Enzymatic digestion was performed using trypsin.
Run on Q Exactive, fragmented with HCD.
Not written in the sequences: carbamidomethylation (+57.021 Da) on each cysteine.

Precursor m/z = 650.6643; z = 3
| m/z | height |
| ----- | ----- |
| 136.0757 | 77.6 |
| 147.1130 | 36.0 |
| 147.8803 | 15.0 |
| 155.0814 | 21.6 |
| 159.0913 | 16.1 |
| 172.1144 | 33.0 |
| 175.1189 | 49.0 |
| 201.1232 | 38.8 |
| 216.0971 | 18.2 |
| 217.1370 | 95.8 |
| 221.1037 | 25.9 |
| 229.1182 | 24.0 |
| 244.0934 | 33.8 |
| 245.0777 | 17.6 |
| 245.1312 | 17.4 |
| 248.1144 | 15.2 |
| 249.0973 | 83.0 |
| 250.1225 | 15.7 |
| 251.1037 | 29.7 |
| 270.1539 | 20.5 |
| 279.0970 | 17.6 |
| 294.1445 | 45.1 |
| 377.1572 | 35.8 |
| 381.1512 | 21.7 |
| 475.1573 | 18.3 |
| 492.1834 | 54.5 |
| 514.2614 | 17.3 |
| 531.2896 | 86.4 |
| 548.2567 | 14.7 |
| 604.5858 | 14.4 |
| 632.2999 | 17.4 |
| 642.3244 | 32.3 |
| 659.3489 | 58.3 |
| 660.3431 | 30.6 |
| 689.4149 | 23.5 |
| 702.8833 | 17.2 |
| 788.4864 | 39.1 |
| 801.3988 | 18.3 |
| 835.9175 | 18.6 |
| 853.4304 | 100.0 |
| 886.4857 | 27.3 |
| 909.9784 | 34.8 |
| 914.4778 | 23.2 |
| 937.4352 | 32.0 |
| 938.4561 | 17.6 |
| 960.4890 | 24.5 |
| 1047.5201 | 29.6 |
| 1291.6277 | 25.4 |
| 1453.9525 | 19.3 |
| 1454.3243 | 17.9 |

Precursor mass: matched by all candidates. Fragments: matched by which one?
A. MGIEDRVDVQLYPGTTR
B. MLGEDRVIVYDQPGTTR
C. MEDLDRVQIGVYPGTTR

(B)

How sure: 99%
Peak labels:
m/z 853.4304: y15²⁺
m/z 217.1370: a2
m/z 531.2896: y5
m/z 136.0757: imm(Y)
m/z 659.3489: y6
m/z 175.1189: y1
m/z 909.9784: y16²⁺
m/z 244.0934: internal DQ
m/z 642.3244: y6-NH3
m/z 937.4352: y8
m/z 251.1037: internal YD-CO
m/z 886.4857: a8
m/z 1291.6277: b11
m/z 914.4778: b8
m/z 155.0814: internal PG
m/z 801.3988: b7
m/z 216.0971: internal DQ-CO
m/z 245.0777: internal ED
m/z 279.0970: internal YD
m/z 245.1312: b2
m/z 514.2614: y5-NH3
m/z 702.8833: y12²⁺